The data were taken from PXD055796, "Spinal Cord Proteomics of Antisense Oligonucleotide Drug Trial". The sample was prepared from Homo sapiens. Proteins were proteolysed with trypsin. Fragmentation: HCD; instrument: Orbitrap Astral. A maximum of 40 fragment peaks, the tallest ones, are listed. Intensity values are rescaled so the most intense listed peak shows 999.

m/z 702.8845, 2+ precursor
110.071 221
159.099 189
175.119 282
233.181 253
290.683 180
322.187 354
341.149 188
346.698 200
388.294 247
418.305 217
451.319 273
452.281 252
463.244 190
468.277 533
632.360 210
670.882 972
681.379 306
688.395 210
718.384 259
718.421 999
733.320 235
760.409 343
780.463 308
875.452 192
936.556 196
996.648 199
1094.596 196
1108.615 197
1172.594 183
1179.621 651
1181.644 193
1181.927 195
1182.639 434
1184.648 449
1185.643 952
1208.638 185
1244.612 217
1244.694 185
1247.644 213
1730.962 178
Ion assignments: 670.882 (p-CH4SO++), 468.277 (b1), 322.187 (y2), 760.409 (y7-CH4SO), 780.463 (b4), 175.119 (y1), 936.556 (b6)
Rank 1: [+304.2071]-YLQAVGM[+15.9949]FR [0.90]
Molecular formula: C58[13C]7H102N14[15N]2O16S | Monoisotopic mass: 1403.7556 Da | Error: -0.8 ppm | Matched intensity: 24% | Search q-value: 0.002 | From protein: Cytoplasmic aconitate hydratase (ACO1, P21399) | Observed mass: 1403.754 Da | Order not fixed by the main ion series: L2-A4, V5-G6